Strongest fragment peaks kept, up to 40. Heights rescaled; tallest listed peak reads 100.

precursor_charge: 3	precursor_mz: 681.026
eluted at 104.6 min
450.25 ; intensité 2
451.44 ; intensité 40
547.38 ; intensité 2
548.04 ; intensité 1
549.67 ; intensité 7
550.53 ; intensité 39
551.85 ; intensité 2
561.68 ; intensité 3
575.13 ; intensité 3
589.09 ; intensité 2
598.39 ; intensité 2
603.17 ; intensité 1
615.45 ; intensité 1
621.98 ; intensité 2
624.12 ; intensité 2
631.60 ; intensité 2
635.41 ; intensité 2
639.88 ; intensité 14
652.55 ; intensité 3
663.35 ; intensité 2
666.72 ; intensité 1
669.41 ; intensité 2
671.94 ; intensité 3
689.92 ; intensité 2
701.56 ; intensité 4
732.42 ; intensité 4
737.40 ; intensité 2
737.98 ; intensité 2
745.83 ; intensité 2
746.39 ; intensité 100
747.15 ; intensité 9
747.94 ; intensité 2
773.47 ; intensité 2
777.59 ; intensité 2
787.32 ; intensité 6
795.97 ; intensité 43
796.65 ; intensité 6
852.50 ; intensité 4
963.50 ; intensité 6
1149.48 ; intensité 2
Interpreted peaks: y1 (451.44), y2 (550.53), b8++ (689.92), b3-H2O (701.56), b9-H2O++ (737.40), b9++ (746.39), b10++ (795.97), b5 (963.50), b6 (1149.48)
Candidates, best first:
#1 [TMTpro]-NWNDEWDNLVK[TMTpro], 0.99
Mods: a TMTpro tag on the N-terminus and a TMTpro tag on K11
Chemical formula: C80[13C]14H139N19[15N]4O27
Calculated monoisotopic mass: 2040.0562 Da
Intensity explained: 71%
Backbone bonds with an ion: 5 of 10
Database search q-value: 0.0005
Protein match: Tumor necrosis factor alpha-induced protein 3 (Tnfaip3, Q60769)
Species: Mus musculus
Measured neutral mass: 2040.056 Da
Order not fixed by the main ion series: N1-E5, D7-N8

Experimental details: The sample was prepared from Mus musculus. Half retinas extracted in methanol:acetonitrile:water, protein pellets resolubilized, reduced, alkylated, trypsin digested, C18 cleaned, TMTpro 16-plex labelled with pooled carrier; nanoLC 180 min on Orbitrap Eclipse with FAIMS, SPS MS3 real-time search, positive mode. Sample conditions: material: retina; mixed conditions: nine mouse strains at 4, 12 and 18 months, both sexes, plus pooled carrier channel. Protein cleavage by trypsin. How were the spectra acquired? On Orbitrap Eclipse, using CID. The fragment scans are low resolution (about ±0.5 m/z).